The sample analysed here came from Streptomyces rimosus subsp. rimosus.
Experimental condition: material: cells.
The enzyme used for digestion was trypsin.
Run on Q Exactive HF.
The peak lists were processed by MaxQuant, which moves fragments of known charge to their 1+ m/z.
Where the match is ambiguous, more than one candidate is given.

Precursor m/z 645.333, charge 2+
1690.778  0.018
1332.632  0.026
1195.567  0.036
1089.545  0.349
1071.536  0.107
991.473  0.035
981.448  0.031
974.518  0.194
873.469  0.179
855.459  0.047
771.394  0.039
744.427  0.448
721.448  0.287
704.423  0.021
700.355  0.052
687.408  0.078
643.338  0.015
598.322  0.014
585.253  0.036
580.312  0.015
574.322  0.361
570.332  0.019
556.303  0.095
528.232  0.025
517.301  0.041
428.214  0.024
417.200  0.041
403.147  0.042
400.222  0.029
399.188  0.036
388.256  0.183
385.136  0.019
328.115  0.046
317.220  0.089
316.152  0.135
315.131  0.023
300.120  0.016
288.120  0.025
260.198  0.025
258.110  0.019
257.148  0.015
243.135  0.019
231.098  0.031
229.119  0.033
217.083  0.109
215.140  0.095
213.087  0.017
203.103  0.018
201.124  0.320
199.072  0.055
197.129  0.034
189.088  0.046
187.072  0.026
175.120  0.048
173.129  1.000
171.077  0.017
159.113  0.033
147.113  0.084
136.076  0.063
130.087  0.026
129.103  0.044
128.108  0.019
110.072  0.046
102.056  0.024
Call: SLDTEGIGEAGLK - very high
Molecular formula: C54H92N14O22
Monoisotopic mass: 1288.6511 Da
Cleavages seen: 11 of 12
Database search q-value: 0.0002
Protein match: D-glycero-alpha-D-manno-heptose 1-phosphate guanylyltransferase (hddC2, A0ABY3ZGF4)
Protein positions: 540-552
Species: Streptomyces rimosus
Ion assignments:
y1	147.113
y2	260.198
y3	317.220
y4	388.256
y5	517.301
y6	574.322
y7	687.408
y8	744.427
y9	873.469
y10	974.518
y11	1089.545
b2	201.124
b3	316.152
b4	417.200
y1-H2O	129.103
y1-NH3	130.087
y9-H2O	855.459
y11-H2O	1071.536
b4-H2O	399.188
b5-H2O	528.232
b6-H2O	585.253
a2	173.129
internal EG	187.072
internal DT-CO	189.088
internal DT-H2O	199.072
internal TE-CO	203.103
internal TE-H2O	213.087
internal DT	217.083
internal LD	229.119
internal TE	231.098
internal GEA	258.110
internal TEG	288.120
internal GEAG	315.131
internal DTEG	403.147
imm E	102.056